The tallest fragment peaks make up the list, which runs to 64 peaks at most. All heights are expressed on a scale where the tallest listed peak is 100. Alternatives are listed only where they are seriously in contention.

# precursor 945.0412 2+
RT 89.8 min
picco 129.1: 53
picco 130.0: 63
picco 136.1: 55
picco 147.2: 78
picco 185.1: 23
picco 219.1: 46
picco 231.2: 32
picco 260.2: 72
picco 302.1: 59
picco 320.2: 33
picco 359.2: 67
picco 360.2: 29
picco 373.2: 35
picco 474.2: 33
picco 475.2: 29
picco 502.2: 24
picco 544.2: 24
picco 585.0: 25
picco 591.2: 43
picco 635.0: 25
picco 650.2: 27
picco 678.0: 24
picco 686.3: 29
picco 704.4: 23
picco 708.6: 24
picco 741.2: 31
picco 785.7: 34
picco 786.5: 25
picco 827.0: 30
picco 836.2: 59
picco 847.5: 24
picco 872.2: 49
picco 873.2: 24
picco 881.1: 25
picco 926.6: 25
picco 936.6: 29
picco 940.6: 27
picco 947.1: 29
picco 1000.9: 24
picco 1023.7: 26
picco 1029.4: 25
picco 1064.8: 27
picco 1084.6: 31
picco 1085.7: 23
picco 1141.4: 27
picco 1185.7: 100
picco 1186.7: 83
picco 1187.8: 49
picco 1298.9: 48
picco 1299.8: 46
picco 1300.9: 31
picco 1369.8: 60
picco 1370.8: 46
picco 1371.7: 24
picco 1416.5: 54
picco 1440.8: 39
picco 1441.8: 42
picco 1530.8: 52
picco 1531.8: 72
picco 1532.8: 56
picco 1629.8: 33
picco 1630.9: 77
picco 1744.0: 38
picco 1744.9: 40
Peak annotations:
* 147.2 = y1 +K
* 260.2 = y2 +I
* 359.2 = y3 +V
* 474.2 = y4 +D
* 1084.6 = y9
* 1185.7 = y10 +T
* 1298.9 = y11 +I
* 650.2 = y11++
* 1369.8 = y12 +A
* 1440.8 = y13 +A
* 785.7 = y14++ +E
* 836.2 = y15++ +T
* 219.1 = b2 +FA
* 320.2 = b3 +T
* 591.2 = b6 +EAA
* 704.4 = b7 +I
* 708.6 = b13++
* 1530.8 = b14 +D
* 1629.8 = b15 +V
* 129.1 = y1-H2O
* 827.0 = y15-H2O++
* 302.1 = b3-H2O
* 502.2 = b5-H2O
* 686.3 = b7-H2O
* 1085.7 = y9 isotope
* 1186.7 = y10 isotope
* 1299.8 = y11 isotope
* 1370.8 = y12 isotope
* 1441.8 = y13 isotope
Peptide call: FATEAAITILRIDDVIK
Estimated probability: 99%
Modified residues: none
Calculated monoisotopic mass: 1888.0670 Da
Error: +0.5 ppm
Intensity explained: 52%
Bond coverage: 11 of 16

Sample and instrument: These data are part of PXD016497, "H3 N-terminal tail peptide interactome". The biological source of the sample is Xenopus laevis. Proteins were proteolysed with trypsin. Fragmentation by HCD; spectra measured on Orbitrap Fusion. The fragment scans are low resolution (about ±0.5 m/z).